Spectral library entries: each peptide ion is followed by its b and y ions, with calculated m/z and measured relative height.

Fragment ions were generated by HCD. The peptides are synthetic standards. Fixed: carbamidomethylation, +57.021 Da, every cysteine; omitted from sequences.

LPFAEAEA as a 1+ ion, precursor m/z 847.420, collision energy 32
211.144   785 "b2" | 358.213   799 "b3" | 429.250   956 "b4" | 490.214   143 "y5" | 558.292   999 "b5" | 629.329   500 "b6" | 734.336   457 "y7" | 758.372   328 "b7"

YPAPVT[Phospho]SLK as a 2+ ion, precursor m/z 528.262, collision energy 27
147.113   160 "y1" | 260.197   40 "y2" | 261.123   460 "b2" | 332.160   340 "b3" | 347.229   80 "y3" | 362.686   120 "y6²⁺" | 398.204   50 "y7²⁺" | 446.731   999 "y8²⁺" | 724.364   569 "y6" | 795.401   500 "y7" |
892.454   190 "y8"

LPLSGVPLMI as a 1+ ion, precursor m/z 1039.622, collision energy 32
211.144   999 "b2" | 263.142   100 "y2" | 324.228   370 "b3" | 468.282   220 "b5" | 473.279   140 "y4" | 567.350   240 "b6" | 664.403   160 "b7" | 777.487   180 "b8" | 926.538   80 "y9"

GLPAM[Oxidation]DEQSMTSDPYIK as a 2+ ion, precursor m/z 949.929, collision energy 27
147.113   20 "y1" | 260.197   40 "y2" | 268.166   10 "b3" | 339.203   10 "b4" | 520.313   280 "y4" | 722.372   20 "y6" | 780.831   20 "y13²⁺" | 823.420   70 "y7" | 864.876   999 "y15²⁺" | 954.460   50 "y8" |
1041.492   90 "y9" | 1169.551   60 "y10" | 1298.593   40 "y11" | 1413.620   70 "y12" | 1560.656   40 "y13" | 1631.693   20 "y14"

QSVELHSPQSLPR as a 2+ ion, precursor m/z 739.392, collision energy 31
175.119   170 "y1" | 216.098   220 "b2" | 272.172   180 "y2" | 315.166   100 "b3" | 385.256   40 "y3" | 444.209   150 "b4" | 461.249   190 "y8²⁺" | 472.288   60 "y4" | 517.791   80 "y9²⁺" | 557.293   30 "b5" |
582.312   50 "y10²⁺" | 631.846   120 "y11²⁺" | 652.336   30 "b12²⁺" | 675.362   160 "y12²⁺" | 694.352   150 "b6" | 697.399   849 "y6" | 781.384   110 "b7" | 784.431   999 "y7" | 921.490   899 "y8" | 1034.574   300 "y9" |
1163.617   220 "y10" | 1262.685   80 "y11"

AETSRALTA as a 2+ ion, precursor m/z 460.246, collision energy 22
191.103   440 "y2" | 201.087   509 "b2" | 302.135   50 "b3" | 304.187   20 "y3" | 308.656   20 "b6²⁺" | 360.206   70 "y7²⁺" | 365.198   60 "b7²⁺" | 415.722   300 "b8²⁺" | 424.727   30 "y8²⁺" | 531.325   30 "y5" |
545.268   40 "b5" | 616.305   80 "b6" | 618.357   150 "y6" | 719.405   999 "y7" | 729.389   609 "b7" | 830.437   120 "b8" | 848.447   30 "y8"

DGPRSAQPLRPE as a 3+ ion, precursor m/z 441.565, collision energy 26
148.060   20 "y1" | 173.056   40 "b2" | 245.113   40 "y2" | 292.643   90 "b6²⁺" | 306.179   370 "y5²⁺" | 356.672   140 "b7²⁺" | 401.214   60 "y3" | 426.210   10 "b4" | 513.242   10 "b5" | 514.298   90 "y4" |
575.820   70 "y10²⁺" | 584.279   240 "b6" | 611.351   999 "y5" | 712.337   120 "b7"

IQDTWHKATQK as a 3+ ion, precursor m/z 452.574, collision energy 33
147.113   711 "y1" | 242.150   220 "b2" | 275.171   186 "y2" | 288.179   51 "y5²⁺" | 356.709   356 "y6²⁺" | 376.219   372 "y3" | 447.256   880 "y4" | 449.748   237 "y7²⁺" | 500.272   390 "y8²⁺" | 557.786   762 "y9²⁺" |
575.351   999 "y5" | 605.304   102 "b10²⁺" | 621.815   372 "y10²⁺" | 712.410   863 "y6" | 898.489   169 "y7" | 999.537   119 "y8" | 1114.564   51 "y9"

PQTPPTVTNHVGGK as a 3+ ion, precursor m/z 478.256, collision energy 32
147.113   260 "y1" | 204.134   90 "y2" | 226.119   719 "b2" | 261.156   300 "y3" | 327.166   390 "b3" | 356.690   150 "y7²⁺" | 360.224   140 "y4" | 424.219   110 "b4" | 456.749   50 "y9²⁺" | 497.283   210 "y5" |
505.275   300 "y10²⁺" | 537.272   50 "b10²⁺" | 553.801   999 "y11²⁺" | 611.326   250 "y6" | 622.320   220 "b6" | 712.374   599 "y7" | 811.442   210 "y8" | 912.490   190 "y9" | 1009.543   390 "y10" | 1106.595   50 "y11"